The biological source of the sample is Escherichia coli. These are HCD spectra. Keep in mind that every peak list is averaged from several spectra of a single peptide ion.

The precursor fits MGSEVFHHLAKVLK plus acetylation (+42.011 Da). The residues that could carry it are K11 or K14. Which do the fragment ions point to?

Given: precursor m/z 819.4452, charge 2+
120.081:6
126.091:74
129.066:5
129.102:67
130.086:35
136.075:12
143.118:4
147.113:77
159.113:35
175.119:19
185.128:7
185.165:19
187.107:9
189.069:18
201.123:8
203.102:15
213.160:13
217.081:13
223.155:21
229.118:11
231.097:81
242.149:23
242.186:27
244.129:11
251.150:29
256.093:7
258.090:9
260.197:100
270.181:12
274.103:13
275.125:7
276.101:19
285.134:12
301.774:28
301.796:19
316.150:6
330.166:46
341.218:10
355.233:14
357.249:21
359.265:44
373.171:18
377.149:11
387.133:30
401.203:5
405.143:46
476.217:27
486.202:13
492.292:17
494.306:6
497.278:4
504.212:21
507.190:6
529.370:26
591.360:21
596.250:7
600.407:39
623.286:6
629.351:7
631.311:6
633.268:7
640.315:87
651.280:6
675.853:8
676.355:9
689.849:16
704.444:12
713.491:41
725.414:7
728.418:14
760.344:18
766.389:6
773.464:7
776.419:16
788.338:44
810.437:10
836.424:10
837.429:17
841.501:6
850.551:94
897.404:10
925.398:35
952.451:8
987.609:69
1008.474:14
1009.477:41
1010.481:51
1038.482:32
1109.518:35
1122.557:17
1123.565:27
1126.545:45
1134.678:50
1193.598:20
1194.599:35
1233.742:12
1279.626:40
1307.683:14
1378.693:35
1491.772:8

So it is K11: MGSEVFHHLAK[Acetyl]VLK. The fragment evidence, y1 at 147.113, y2 at 260.197 and b11(2+) at 640.315, agrees with K11 but not with K14.

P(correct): 0.99
Fragment assignments:
120.08  F immonium
126.09  K(ac)-NH3 immonium
129.10  y1-H2O
130.09  y1-NH3
143.12  K(ac) immonium
147.11  y1
185.13  internal LA
185.17  internal VL-CO
189.07  b2
201.12  internal EV-CO
213.16  internal VL
217.08  internal SE
223.16  internal HL-CO
229.12  internal EV
242.15  internal AK[Acetyl]
242.19  y2-H2O
251.15  internal HL
256.09  internal GSE-H2O
258.09  b3-H2O
260.20  y2
270.18  internal K[Acetyl]V
274.10  internal GSE
275.13  internal HH
276.10  b3
285.13  internal FH
316.15  internal SEV
341.22  internal AK[Acetyl]V
355.23  internal LAK[Acetyl]
359.27  y3
373.17  internal GSEV
377.15  a4
387.13  b4-H2O
405.14  b4
476.22  a5
486.20  b5-H2O
492.29  internal HLAK[Acetyl]
494.31  y8(2+)
504.21  b5
529.37  y4
600.41  y5
623.29  a6
631.31  b11-H2O(2+)
633.27  b6-H2O
640.32  b11(2+)
651.28  b6
689.85  b12(2+)
713.49  y6
725.41  y12(2+)
760.34  a7
788.34  b7
810.44  prec-H2O(2+)
850.55  y7
897.40  a8
925.40  b8
987.61  y8
1010.48  a9
1038.48  b9
1109.52  b10
1134.68  y9
1233.74  y10
1279.63  b11
1378.69  b12
1491.77  b13